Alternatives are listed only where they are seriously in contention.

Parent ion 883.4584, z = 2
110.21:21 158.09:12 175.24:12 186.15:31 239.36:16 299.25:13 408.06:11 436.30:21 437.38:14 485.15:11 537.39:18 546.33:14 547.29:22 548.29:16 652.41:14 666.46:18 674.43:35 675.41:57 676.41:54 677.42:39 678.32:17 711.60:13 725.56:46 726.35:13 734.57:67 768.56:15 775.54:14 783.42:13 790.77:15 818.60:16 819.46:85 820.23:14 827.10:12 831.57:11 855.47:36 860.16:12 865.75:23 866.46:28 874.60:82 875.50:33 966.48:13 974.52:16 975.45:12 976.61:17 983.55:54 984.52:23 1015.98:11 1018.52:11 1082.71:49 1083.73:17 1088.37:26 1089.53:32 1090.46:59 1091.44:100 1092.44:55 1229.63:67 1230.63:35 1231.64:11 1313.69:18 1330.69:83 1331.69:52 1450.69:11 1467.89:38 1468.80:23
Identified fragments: 1330.69 (y12+); 874.60 (p-H2O++); 1229.63 (y11+); 734.57 (y13++); 983.55 (y9+); 1331.69 (y12+ isotope); 1082.71 (y10+); 725.56 (b13++ or y13-H2O++); 1467.89 (y13+); 855.47 (y8+); 1230.63 (y11+ isotope); 186.15 (b2+); 984.52 (y9+ isotope); 1468.80 (y13+ isotope); 110.21 (imm. H); 436.30 (b4+); 537.39 (b5+); 666.46 (b6-H2O+); 1313.69 (y12-NH3+); 1083.73 (y10+ isotope); 768.56 (y7+); 711.60 (y6+); 299.25 (b3+); 783.42 (b7+); 966.48 (y9-NH3+); 175.24 (y1+); 158.09 (a2+ or y1-NH3+); 1450.69 (y13-NH3+)
Assignment: NAIHTFVQSGSH(+57.02)LAAR
Probability correct: 0.70
Precursor neutral mass: 1764.902 Da

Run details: The sample material stems from Homo sapiens. The sample was digested using trypsin. Precursors were fragmented using HCD; instrument: Orbitrap Fusion. Expect fragment mass errors of up to 0.5 m/z.